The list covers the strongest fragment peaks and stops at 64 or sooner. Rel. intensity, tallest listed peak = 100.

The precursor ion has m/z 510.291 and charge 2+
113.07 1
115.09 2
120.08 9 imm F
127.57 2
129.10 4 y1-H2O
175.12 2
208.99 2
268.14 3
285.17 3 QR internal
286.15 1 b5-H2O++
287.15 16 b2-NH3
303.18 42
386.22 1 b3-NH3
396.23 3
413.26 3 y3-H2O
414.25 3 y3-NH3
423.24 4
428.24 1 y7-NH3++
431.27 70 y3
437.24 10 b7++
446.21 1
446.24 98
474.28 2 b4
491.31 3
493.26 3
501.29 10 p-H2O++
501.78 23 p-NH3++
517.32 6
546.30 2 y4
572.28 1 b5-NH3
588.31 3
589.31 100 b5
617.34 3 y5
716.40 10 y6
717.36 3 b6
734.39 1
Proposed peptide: FRVADQRK
P(correct): 0.99
Mods: none
Formula: C44H74N16O12
Monoisotopic mass: 1018.5672 Da
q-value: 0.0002
Source protein: Cytochrome c oxidase subunit 6C (COX6C, P09669)
Taxon: Homo sapiens
Neutral mass: 1018.567 Da
Order taken from the database: F1-R2

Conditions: This sample is of Homo sapiens origin. The sample: material: right atrium biopsy; clinical group: mitral valve regurgitation; fraction: 8. Proteolysis was carried out with trypsin. Fragment spectra were generated by HCD and measured on Q Exactive.